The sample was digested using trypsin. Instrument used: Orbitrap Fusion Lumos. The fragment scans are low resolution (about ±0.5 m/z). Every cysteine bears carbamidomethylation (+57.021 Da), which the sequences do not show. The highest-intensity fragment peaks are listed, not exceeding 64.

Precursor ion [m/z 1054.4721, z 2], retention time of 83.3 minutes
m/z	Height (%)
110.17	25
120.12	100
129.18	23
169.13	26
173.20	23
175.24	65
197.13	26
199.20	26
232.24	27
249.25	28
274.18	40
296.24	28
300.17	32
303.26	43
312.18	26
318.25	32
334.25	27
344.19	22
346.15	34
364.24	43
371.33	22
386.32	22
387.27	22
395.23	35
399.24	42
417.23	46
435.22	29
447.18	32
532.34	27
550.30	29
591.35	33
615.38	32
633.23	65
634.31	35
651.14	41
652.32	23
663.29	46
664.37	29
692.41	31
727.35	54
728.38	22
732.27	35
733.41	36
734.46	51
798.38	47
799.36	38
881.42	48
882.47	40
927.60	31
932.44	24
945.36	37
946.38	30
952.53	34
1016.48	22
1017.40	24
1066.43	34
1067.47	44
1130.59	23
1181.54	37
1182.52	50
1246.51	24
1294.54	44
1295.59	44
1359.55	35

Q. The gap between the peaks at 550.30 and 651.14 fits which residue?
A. Gap 100.84: threonine (T), residue mass 101.05.

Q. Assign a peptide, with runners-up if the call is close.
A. ADFTDTVIDNAFAGGYM[+15.9949]AGR - confident

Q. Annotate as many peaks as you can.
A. 120.12 -> imm(F), 169.13 -> b2-18, 175.24 -> y1, 232.24 -> y2, 303.26 -> y3, 334.25 -> b3, 417.23 -> b4-18, 435.22 -> b4, 532.34 -> b5-18, 550.30 -> b5, 633.23 -> b6-18, 634.31 -> b6-18 iso1, 651.14 -> b6, 727.35 -> y7, 728.38 -> y7 iso1, 732.27 -> b7-18, 798.38 -> y8, 945.36 -> y9, 1016.48 -> y10, 1130.59 -> y11